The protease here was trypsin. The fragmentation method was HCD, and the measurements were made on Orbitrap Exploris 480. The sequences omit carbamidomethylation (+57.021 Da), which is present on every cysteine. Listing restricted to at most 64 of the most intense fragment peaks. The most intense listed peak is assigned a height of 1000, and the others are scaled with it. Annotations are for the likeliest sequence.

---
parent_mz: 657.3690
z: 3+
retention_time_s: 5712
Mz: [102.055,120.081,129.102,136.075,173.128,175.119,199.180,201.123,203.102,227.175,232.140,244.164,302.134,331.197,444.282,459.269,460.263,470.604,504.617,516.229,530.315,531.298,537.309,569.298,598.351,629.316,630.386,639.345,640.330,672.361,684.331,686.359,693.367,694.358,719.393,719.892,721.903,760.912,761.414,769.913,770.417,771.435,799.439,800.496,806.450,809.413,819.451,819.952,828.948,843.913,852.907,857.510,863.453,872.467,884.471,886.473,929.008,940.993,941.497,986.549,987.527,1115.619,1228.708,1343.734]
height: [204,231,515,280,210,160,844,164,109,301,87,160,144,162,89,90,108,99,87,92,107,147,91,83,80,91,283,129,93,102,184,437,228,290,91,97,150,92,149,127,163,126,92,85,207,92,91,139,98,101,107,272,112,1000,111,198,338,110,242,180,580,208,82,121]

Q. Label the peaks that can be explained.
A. 102.055 immonium E | 173.128 int(LS-CO) | 175.119 y1+ | 199.180 a2+ | 201.123 int(LS) | 227.175 b2+ | 302.134 int(SDV) | 460.263 y3+ | 672.361 y11++ | 686.359 y5+ | 721.903 y12++ | 771.435 y13++ | 799.439 y6+ | 819.952 y14-H2O++ | 828.948 y14++ | 863.453 y15-H2O++ | 872.467 y15++ | 886.473 y7+ | 929.008 y16++ | 987.527 y8+ | 1115.619 y9+ | 1228.708 y10+ | 1343.734 y11+

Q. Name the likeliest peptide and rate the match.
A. ILSDVVDLKTSLPEWVR (prob. 99%)